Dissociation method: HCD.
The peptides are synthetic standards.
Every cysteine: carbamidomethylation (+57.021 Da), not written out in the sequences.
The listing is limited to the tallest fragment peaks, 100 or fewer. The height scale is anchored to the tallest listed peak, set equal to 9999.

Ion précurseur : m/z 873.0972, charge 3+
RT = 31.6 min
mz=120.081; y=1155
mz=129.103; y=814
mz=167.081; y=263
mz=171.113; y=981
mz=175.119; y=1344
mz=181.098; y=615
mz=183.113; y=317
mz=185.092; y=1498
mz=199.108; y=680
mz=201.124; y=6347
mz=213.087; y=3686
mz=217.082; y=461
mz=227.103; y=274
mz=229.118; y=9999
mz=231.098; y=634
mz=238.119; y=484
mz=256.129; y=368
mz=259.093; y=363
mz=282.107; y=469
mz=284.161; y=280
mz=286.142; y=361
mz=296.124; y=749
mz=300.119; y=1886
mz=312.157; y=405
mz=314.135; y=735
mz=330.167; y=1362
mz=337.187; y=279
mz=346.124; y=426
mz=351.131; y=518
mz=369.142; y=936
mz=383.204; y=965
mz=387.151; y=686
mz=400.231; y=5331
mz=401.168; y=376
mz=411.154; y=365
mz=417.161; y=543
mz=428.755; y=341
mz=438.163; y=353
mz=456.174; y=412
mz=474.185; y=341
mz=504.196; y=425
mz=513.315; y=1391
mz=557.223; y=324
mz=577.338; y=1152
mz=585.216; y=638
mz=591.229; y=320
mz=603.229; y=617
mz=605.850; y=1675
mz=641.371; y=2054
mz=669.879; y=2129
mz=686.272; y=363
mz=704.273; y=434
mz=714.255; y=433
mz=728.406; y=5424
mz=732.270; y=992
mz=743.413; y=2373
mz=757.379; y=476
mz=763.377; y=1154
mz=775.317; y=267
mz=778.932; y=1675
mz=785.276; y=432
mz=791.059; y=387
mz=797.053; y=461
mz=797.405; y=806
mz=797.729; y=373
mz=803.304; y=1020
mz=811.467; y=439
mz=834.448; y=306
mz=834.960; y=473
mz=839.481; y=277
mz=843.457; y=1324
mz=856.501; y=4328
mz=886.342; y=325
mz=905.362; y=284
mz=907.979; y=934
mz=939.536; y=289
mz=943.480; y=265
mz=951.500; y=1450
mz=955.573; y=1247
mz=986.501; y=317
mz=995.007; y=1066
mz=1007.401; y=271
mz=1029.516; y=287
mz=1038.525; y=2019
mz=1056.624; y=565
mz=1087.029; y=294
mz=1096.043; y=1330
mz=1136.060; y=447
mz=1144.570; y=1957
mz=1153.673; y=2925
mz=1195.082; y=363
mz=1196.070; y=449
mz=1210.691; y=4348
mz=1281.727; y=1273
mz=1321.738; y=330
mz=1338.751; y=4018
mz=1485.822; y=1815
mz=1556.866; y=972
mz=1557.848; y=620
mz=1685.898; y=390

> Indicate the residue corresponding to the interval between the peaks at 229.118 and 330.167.
Spacing 101.049 -> threonine (T), residue mass 101.048.

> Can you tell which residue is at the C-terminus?
Residue: arginine (R).

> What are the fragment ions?
175.119 [y1 +R], 400.231 [y3 +PQ], 513.315 [y4 +L], 641.371 [y5 +Q], 728.406 [y6 +S], 856.501 [y7 +K], 428.755 [y7++], 955.573 [y8 +V], 1056.624 [y9 +T], 1153.673 [y10 +P], 577.338 [y10++], 1210.691 [y11 +G], 605.850 [y11++], 1281.727 [y12 +A], 1338.751 [y13 +G], 669.879 [y13++], 1485.822 [y14 +F], 743.413 [y14++], 1556.866 [y15 +A], 778.932 [y15++], 1685.898 [y16 +E], 843.457 [y16++], 907.979 [y17++ +E], 995.007 [y19++ +SS], 1038.525 [y20++ +S], 1096.043 [y21++ +D], 1144.570 [y22++ +P], 763.377 [y22+++], 1195.082 [y23++ +T], 229.118 [b2 +VE], 330.167 [b3 +T], 383.204 [y3-NH3], 839.481 [y7-NH3], 834.448 [y16-H2O++], 986.501 [y19-NH3++], 1029.516 [y20-H2O++], 1087.029 [y21-H2O++], 1136.060 [y22-NH3++], 312.157 [b3-H2O], 201.124 [a2], 171.113 [internal TP-CO], 181.098 [internal TP-H2O], 185.092 [internal PD-CO], 199.108 [internal TP], 213.087 [internal PD], 217.082 [internal SE], 231.098 [internal ET], 238.119 [internal GPT-H2O], 256.129 [internal GPT], 259.093 [internal EE], 282.107 [internal PDS-H2O], 296.124 [internal TPD-H2O], 300.119 [internal PDS], 314.135 [internal TPD], 346.124 [internal SEE], 387.151 [internal PDSS], 401.168 [internal TPDS], 417.161 [internal SEEA], 474.185 [internal PDSSS], 603.229 [internal PDSSSE], 120.081 [imm(F)]

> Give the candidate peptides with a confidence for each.
VETPDSSSEEAFGAGPTVKSQLPQR
Match probability: 0.99